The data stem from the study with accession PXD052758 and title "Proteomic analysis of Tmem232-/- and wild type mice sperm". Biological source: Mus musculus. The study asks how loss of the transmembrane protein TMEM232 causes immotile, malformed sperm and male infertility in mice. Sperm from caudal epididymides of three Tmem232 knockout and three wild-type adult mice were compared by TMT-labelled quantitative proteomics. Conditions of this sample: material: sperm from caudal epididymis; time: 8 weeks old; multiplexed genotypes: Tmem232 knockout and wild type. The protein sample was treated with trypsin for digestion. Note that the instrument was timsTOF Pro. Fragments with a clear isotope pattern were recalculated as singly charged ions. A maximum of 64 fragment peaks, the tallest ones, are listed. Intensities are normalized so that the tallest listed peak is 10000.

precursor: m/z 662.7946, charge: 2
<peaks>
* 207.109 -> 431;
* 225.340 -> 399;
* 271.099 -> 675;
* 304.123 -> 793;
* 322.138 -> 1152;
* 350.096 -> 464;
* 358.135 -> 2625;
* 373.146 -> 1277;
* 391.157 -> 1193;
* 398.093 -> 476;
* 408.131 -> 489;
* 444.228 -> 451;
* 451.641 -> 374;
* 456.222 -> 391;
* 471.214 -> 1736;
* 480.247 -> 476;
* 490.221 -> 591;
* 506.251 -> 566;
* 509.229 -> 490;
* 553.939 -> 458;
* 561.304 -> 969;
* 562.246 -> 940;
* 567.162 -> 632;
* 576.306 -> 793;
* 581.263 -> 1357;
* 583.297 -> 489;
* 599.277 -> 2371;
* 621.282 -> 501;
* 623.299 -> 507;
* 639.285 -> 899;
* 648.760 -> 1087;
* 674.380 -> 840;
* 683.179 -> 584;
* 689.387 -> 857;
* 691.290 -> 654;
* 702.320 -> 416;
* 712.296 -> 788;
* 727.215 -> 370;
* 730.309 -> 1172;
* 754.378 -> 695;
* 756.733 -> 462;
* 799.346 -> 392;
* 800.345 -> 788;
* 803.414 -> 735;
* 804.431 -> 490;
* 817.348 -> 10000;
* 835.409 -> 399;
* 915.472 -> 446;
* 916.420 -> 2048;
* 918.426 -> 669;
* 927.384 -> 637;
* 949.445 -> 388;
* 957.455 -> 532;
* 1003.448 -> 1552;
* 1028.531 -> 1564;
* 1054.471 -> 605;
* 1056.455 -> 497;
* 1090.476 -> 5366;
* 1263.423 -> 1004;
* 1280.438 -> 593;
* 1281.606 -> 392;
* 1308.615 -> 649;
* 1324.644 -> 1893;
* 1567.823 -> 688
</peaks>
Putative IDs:
1. SFSSVSMQLSHD	99%
PTMs: none
Elemental formula: C55H85N15O21S
Precursor error: -1.4 ppm
Matched intensity: 54%
Backbone bonds with an ion: 9 of 11
Protein: Caveolin-2 (Cav2, Q9WVC3)
Measured neutral mass: 1323.575 Da
Order not fixed by the main ion series: S1-F2, H11-D12
Labelled peaks:
207.109: a2
271.099: y2
304.123: b3-H2O
322.138: b3
358.135: y3
391.157: b4-H2O
471.214: y4
490.221: b5-H2O
581.263: y5-H2O
599.277: y5
712.296: y6-H2O
730.309: y6
799.346: y7-H2O
817.348: y7
916.420: y8
949.445: b9-H2O
1003.448: y9
1054.471: b10
1090.476: y10